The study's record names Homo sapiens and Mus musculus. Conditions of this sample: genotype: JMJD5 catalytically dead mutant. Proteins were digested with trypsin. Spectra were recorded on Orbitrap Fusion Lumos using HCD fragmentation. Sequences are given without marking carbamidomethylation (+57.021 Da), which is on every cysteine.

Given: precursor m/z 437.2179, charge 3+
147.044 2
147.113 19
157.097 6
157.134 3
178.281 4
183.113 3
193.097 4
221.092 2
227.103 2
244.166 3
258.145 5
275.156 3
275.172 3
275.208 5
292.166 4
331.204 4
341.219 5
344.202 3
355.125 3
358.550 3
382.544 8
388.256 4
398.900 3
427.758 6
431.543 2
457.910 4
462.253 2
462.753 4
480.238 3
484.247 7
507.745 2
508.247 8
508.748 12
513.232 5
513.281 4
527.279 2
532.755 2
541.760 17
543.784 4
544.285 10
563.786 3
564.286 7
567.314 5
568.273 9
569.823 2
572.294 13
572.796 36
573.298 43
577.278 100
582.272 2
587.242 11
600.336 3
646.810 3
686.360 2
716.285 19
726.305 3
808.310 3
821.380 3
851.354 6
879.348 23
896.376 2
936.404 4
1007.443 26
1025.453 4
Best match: (carb)-IADREDEYKK
Certainty: good, 85%
Monoisotopic mass: 1308.6310 Da; Explained intensity: 34%; Backbone bonds with an ion: 6 of 9; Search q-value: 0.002; Order not shown by the fragments: R4-D6, E7-Y8
Peak annotations: y1 147.113 | b1 157.097 | y4-H2O 2+ 275.156 | y2 275.208 | parent-NH3 3+ 431.543 | y7 2+ 484.247 | y8-H2O 2+ 532.755 | y8 2+ 541.760 | y4 567.314 | y9-H2O 2+ 568.273 | y9 2+ 577.278 | b9 2+ 582.272 | b6-NH3 726.305